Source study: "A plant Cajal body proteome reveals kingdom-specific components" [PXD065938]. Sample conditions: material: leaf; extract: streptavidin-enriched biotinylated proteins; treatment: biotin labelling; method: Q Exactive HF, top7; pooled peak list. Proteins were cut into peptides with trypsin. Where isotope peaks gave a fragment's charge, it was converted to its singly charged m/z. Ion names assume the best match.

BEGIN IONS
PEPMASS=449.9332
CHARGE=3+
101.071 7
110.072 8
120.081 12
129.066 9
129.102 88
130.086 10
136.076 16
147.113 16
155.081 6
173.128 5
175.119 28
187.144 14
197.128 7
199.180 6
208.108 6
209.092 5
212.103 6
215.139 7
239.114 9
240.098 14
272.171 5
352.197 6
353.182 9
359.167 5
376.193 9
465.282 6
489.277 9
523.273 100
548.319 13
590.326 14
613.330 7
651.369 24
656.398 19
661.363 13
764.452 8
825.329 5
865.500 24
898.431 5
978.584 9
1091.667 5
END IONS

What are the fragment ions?
101.071 a1
110.072 immonium H
175.119 y1
187.144 int. LT-CO
197.128 int. LT-H2O
212.103 int. PN
215.139 int. LT
239.114 b2-H2O
240.098 b2-NH3
352.197 b3-H2O
353.182 b3-NH3
465.282 b4-H2O
523.273 y4
651.369 y5
764.452 y6
865.500 y7
978.584 y8
1091.667 y9

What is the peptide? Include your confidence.
QQLLTLKPNHR (99%)

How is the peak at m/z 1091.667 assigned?
Peak at m/z 1091.667, assigned y9: the last 9 residues (LLTLKPNHR), charge 1+.